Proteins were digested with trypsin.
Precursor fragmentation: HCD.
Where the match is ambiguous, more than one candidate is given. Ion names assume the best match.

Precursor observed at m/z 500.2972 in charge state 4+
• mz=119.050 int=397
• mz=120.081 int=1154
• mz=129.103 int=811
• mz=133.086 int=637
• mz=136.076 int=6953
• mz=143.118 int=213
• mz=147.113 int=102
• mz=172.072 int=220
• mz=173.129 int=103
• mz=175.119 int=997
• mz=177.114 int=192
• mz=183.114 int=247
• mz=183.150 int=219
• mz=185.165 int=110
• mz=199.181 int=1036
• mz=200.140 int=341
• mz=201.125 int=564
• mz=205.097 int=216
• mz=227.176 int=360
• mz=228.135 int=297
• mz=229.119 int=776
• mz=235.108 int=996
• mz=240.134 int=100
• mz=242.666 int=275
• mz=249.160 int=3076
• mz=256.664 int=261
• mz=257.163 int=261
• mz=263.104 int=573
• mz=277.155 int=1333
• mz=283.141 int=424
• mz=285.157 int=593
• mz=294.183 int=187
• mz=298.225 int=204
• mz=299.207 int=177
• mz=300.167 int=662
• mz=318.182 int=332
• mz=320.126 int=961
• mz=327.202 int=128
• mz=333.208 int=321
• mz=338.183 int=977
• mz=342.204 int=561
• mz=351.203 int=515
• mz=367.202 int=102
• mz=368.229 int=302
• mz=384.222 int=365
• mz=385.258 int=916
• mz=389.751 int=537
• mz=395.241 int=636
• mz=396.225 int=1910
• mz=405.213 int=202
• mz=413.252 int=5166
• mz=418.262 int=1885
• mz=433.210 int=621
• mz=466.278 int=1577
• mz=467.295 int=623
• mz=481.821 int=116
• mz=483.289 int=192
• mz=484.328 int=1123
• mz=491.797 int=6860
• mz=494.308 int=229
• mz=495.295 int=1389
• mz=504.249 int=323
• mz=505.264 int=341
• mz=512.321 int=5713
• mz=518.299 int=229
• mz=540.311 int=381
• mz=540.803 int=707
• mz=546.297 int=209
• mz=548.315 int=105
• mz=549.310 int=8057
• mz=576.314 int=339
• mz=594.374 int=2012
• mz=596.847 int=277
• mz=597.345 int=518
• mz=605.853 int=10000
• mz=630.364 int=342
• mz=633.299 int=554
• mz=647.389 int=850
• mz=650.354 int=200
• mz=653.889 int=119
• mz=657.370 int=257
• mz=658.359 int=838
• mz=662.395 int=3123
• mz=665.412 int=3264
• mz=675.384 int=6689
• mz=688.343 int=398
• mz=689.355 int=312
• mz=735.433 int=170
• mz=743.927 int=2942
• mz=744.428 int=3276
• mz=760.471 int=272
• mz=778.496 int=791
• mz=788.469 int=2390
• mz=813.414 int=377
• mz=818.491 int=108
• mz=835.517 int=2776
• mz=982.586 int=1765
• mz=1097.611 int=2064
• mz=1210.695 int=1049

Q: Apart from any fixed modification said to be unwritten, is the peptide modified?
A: No.

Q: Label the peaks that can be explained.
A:
y10^2 605.85
y9^2 549.31
imm Y 136.08
y8^2 491.80
b6 675.38
b5 512.32
b4 413.25
y12^2+i 744.43
y5 665.41
y11^2 662.40
internal YI-CO 249.16
y12^2 743.93
y7 835.52
b7 788.47
y9 1097.61
y4 594.37
b4-NH3 396.23
y7^2 418.26
y8 982.59
y3 466.28
b5-NH3 495.30
internal YI 277.16
imm F 120.08
a5 484.33
y10 1210.70
internal II-CO 199.18
y1 175.12
internal DF-CO 235.11
y2 338.18
internal DFG 320.13
a4 385.26
a6 647.39
b6-NH3 658.36
y6 778.50
internal ID 229.12
b3 300.17
b4-H2O 395.24
internal IDFG 433.21
internal GNL 285.16
internal DF 263.10
internal ID-CO 201.13
internal IID 342.20
y6^2 389.75
y10-NH3^2 597.35
b3-NH3 283.14
internal GNLV 384.22
internal II 227.18
internal AK 200.14
internal YIID 505.26
internal FGL 318.18
y5^2 333.21
internal NL 228.14
y10-H2O^2 596.85
a7 760.47
b5^2 256.66
b6-H2O 657.37
b5-H2O 494.31
internal GN 172.07
internal FG 205.10
internal NLV 327.20
y7-NH3 818.49

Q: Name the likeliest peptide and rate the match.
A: KGNLVYIIDFGLAKKYR (prob. 99%)